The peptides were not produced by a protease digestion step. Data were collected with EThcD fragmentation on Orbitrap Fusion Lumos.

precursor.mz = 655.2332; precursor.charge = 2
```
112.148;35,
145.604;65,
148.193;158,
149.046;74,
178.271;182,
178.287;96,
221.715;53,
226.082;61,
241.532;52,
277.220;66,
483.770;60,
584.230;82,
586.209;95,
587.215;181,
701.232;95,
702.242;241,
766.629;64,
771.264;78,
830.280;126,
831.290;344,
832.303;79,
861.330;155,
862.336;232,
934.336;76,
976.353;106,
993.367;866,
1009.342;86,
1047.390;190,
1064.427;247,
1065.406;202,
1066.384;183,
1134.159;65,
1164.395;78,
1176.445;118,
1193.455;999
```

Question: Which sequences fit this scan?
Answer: (ac)-SNGYEDHMAED
Assignment confidence: 99%

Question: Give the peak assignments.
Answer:
1193.46: c10
993.37: c8
831.29: z7+H
1064.43: c9
702.24: z6+H
862.34: c7
1047.39: b9
1066.38: y9
587.22: z5+H
861.33: c7-H
830.28: z7
1176.45: b10
976.35: b8
586.21: z5
701.23: z6
1009.34: y8
1164.40: z10
226.08: b2-H2O